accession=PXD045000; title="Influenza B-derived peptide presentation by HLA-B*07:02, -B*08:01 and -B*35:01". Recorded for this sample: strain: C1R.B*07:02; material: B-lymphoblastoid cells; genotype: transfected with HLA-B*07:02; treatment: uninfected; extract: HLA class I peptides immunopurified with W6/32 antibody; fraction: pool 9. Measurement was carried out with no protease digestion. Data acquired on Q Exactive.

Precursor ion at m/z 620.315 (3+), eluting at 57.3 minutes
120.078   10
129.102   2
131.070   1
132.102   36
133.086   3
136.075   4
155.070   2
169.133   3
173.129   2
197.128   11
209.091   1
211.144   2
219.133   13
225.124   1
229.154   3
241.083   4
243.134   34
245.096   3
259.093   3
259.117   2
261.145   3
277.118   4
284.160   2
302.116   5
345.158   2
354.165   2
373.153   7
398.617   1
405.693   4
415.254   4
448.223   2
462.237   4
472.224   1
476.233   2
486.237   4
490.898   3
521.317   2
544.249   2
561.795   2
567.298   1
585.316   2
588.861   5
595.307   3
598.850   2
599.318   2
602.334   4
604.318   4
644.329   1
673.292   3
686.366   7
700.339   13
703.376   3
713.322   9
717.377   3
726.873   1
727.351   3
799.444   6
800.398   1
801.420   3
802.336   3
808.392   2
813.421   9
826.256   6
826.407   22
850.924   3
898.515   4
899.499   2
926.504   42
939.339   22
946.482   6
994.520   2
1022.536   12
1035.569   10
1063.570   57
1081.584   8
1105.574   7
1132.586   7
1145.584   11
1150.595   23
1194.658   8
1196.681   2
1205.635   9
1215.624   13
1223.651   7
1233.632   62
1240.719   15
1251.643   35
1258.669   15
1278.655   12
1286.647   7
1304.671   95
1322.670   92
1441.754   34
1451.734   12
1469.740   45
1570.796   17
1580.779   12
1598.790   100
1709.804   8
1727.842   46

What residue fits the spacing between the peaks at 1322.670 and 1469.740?
The distance between the peaks is 147.070, which fits the residue mass of phenylalanine (F), 147.068.

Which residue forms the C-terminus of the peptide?
Leucine or isoleucine, L/I.

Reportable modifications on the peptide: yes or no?
No modifications to list.

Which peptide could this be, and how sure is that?
SNNRLDLLHSTAFEEL
Match confidence: 99%
Alternatives: -

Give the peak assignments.
1598.790: b14
1304.671: b12-H2O
1322.670: b12
1233.632: b11-H2O
1063.570: b9
1727.842: b15
1469.740: b13
926.504: b8
132.102: y1
1251.643: b11
243.134: y2-H2O
1441.754: a13
1150.595: b10
1570.796: a14
700.339: b6
1451.734: b13-H2O
1580.779: b14-H2O
120.078: immonium F
1035.569: a9
813.421: b7
1709.804: b15-H2O
1223.651: a11
1132.586: b10-H2O
277.118: internal FE
241.083: internal EE-H2O
898.515: a8
261.145: y2
259.093: internal EE
585.316: b5
472.224: b4
726.873: b13-NH3++
567.298: b5-H2O

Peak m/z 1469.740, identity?
m/z 1469.740 is assigned as b13, that is, the first 13 residues (SNNRLDLLHSTAF), charge 1+.

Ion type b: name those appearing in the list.
b4, b5, b6, b7, b8, b9, b10, b11, b12, b13, b14 and b15.

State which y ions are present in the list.
y1 and y2.

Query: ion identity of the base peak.
m/z 1598.790 is due to b14, that is, the first 14 residues (SNNRLDLLHSTAFE), charge 1+.